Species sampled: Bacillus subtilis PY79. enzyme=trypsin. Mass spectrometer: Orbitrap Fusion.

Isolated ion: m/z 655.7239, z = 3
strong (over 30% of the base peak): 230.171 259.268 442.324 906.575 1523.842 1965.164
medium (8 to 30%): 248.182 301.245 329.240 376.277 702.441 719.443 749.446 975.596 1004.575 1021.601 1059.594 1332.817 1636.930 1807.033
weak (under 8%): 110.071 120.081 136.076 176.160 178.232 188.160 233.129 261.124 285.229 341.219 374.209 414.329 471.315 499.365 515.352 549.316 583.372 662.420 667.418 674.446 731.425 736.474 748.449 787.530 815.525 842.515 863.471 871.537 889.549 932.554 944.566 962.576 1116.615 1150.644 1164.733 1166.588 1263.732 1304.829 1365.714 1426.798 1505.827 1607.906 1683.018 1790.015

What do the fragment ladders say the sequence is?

Precursor record: m/z 655.7239 | charge 3+ | neutral mass 1964.150 Da.

y ions read from the C-terminal end; the starting point is water plus a proton (19.018):
y1 376.277: +357.259 = K(+229.16)
y ion 736.474: +360.197 = unidentified residues
y ion 906.575: +170.101 = a mass that would fit A + V, or G + L/I
y ion 1021.601: +115.026 = perhaps D
y ion 1150.644: +129.043 = E
y ion 1263.732: +113.088 = L/I
y ion 1426.798: +163.066 = Y
y ion 1523.842: +97.044 = P
y ion 1636.930: +113.088 = L/I
Subtracting the last y ion from MH+: 328.23 = V with the terminal +229.16

b series, read from the N-terminus, beginning at a proton (1.007):
b1 329.240: +328.233 = V with the terminal +229.16
b2 442.324: +113.084 = L/I
b4 702.441: +260.117 = a mass that would fit L/I + M(+15.99), or P + Y
b5 815.525: +113.084 = L/I
b6 944.566: +129.041 = E
b7 1059.594: +115.028 = perhaps D
b8 1116.615: +57.021 = G

Joining the ladders at b 1116.615 and y 736.474: 113.08 = L/I

Together the steps give [+229.1629]-VLPYLE[gap 115.028]GL[gap 360.197]K[+229.1629], with each open stretch written as its mass. Each L may be isoleucine.

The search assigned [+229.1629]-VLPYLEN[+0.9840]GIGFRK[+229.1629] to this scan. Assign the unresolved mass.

The gap of 115.028 is N[+0.9840], calculated 115.027.
The gap of 360.197 is GFR, calculated 360.191.
The peptide's calculated mass is 1964.150 Da.

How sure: 99%
Fragment annotation: 120.08 Imm-F, 136.08 Imm-Y, 230.17 intact tag, 233.13 internal-PY-CO, 261.12 internal-PY, 301.25 a1, 329.24 b1, 374.21 internal-LPY, 376.28 y1, 414.33 a2, 442.32 b2, 515.35 y2-NH3, 662.42 y3-NH3, 674.45 a4, 702.44 b4, 719.44 y4-NH3, 736.47 y4, 787.53 a5, 815.53 b5, 889.55 y6-NH3, 906.58 y6, 944.57 b6, 1004.58 y7-NH3, 1021.60 y7, 1059.59 b7, 1116.62 b8, 1150.64 y8, 1263.73 y9, 1426.80 y10, 1505.83 y11-H2O, 1523.84 y11, 1636.93 y12, 1965.16 precursor